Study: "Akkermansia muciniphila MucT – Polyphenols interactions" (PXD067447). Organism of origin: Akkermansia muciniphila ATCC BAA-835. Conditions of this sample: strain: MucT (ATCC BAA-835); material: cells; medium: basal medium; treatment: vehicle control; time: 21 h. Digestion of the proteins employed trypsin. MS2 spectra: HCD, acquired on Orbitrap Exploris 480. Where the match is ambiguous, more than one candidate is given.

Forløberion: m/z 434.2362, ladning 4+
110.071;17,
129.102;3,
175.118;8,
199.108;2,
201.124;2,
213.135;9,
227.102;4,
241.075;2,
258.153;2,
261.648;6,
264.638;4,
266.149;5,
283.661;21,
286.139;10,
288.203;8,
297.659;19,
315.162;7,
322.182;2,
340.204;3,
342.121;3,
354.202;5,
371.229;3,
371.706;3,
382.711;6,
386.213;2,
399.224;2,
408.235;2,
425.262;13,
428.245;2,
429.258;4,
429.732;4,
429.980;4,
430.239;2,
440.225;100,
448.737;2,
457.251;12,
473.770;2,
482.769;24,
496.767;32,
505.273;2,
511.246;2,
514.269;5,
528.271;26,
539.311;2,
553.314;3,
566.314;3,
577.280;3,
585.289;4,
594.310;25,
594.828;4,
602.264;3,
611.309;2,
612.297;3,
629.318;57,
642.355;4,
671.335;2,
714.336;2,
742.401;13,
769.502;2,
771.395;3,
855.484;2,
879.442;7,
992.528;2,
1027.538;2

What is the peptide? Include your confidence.
TRQAHIGDIITCHIR 99%

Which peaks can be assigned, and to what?
175.118 (y1), 288.203 (y2), 425.262 (y3), 213.135 (y3²⁺), 528.271 (y4), 264.638 (y4²⁺), 629.318 (y5), 315.162 (y5²⁺), 742.401 (y6), 371.706 (y6²⁺), 855.484 (y7), 428.245 (y7²⁺), 1027.538 (y9), 514.269 (y9²⁺), 258.153 (b2), 386.213 (b3), 457.251 (b4), 594.310 (b5), 297.659 (b5²⁺), 354.202 (b6²⁺), 382.711 (b7²⁺), 879.442 (b8), 440.225 (b8²⁺), 992.528 (b9), 496.767 (b9²⁺), 553.314 (b10²⁺), 408.235 (y3-NH3), 511.246 (y4-NH3), 611.309 (y5-H2O), 612.297 (y5-NH3), 577.280 (b5-NH3), 594.828 (b11-H2O²⁺), 771.395 (b14-H2O²⁺), 429.258 (a4), 566.314 (a5), 429.732 (parent-H2O⁴⁺), 429.980 (parent-NH3⁴⁺), 241.075 (internal CH), 286.139 (internal IGD), 342.121 (internal TCH), 399.224 (internal IGDI), 110.071 (H immonium)